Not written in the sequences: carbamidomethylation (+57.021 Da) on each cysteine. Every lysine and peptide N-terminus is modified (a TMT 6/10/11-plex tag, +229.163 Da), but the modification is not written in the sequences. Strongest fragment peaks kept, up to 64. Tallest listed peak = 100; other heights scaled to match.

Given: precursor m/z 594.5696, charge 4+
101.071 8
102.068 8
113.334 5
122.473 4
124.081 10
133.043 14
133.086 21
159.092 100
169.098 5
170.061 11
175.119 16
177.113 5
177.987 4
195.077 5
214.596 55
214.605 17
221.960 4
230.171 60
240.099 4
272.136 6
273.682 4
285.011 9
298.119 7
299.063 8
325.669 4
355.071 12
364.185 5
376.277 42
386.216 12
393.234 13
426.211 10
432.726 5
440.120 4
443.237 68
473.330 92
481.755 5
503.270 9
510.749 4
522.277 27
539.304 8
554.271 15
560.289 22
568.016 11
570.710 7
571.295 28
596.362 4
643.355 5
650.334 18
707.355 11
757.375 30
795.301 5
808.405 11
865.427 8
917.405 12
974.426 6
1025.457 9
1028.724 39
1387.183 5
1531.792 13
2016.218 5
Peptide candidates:
#1 DGTGWANKQDQQDPK, probability 90%
Chemical formula: C94[13C]12H166N25[15N]3O33
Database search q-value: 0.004
Residues the ladder does not order: D1-T3, W5-D10, Q11-D13
Peak labels:
imm. Q 101.071
imm. W 159.092
intact tag 230.171
y1 376.277
y2 473.330
b3 503.270
b4 560.289
b10 1531.792

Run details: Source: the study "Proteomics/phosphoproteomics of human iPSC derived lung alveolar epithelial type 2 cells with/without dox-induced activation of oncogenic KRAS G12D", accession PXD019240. Organism: Homo sapiens. Recorded for this sample: strain: iPSC line with NKX2-1 GFP and SFTPC tdTomato reporters; material: iPSC-derived alveolar epithelial type 2 cells; genotype: doxycycline-inducible KRAS G12D in AAVS1; extract: whole proteome; tmt mix: doxycycline vs vehicle. Digestion of the proteins employed trypsin. Acquisition was done on Q Exactive HF-X. Charge deconvolution was applied to those fragments whose charge was readable.